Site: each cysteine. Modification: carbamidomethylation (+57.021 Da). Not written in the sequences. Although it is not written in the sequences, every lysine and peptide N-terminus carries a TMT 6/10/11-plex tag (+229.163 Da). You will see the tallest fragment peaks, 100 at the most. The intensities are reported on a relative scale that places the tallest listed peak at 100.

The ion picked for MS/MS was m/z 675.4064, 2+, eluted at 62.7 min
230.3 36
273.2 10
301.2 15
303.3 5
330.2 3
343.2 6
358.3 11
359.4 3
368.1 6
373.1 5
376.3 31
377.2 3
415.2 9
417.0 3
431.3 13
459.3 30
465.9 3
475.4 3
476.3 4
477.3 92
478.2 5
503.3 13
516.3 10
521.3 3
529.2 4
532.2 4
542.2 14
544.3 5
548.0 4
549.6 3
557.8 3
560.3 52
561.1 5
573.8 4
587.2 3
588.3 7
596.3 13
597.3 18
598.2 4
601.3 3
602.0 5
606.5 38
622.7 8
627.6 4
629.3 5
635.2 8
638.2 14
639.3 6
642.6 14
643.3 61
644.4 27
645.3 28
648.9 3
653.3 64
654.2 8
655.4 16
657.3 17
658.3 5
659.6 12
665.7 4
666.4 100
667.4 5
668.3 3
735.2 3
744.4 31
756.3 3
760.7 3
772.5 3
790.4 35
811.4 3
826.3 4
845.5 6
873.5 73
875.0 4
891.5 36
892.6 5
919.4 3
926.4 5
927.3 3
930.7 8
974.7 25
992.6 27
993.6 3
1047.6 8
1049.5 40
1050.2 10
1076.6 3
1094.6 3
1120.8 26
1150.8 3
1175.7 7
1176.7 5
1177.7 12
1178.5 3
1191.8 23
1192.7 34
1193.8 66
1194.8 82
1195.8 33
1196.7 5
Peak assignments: 273.2 is a1 | 301.2 is b1 | 330.2 is a2 | 358.3 is b2 or y1-H2O | 376.3 is y1 | 377.2 is y1 iso1 | 431.3 is a3 | 459.3 is b3 | 477.3 is y2 | 478.2 is y2 iso1 | 516.3 is y8-H2O²⁺ | 532.2 is a4 | 542.2 is b4-H2O | 560.3 is b4 | 561.1 is b4 iso1 | 588.3 is y3-H2O | 606.5 is y3 | 655.4 is b5-H2O | 666.4 is precursor-H2O²⁺ | 744.4 is b6 | 772.5 is y5-H2O | 790.4 is y5 | 845.5 is a7 | 873.5 is b7 | 891.5 is y6 | 892.6 is y6 iso1 | 974.7 is b8 | 992.6 is y7 | 993.6 is y7 iso1 | 1049.5 is y8
Best candidate: AGTTLAETK [high, 99%]
Modifications: only the fixed ones | Formula: C53[13C]8H106N12[15N]2O19 | Share of listed intensity explained: 47% | Bond coverage: 7 of 8 | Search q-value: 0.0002 | Protein: Probable imidazolonepropionase (PAPYR_72, A0ABQ8UUS8) | Taxon: Paratrimastix pyriformis | Neutral mass: 1348.798 Da | Order taken from the database: L5-A6

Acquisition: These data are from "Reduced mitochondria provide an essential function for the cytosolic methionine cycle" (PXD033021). Species: Paratrimastix pyriformis. Recorded for this sample: material: cells; tmt channels: differential centrifugation subcellular fractions (LOPIT). Digestion: trypsin. Recorded with CID fragmentation (instrument: Orbitrap Fusion). MS2 resolution: low (0.5 m/z tolerance).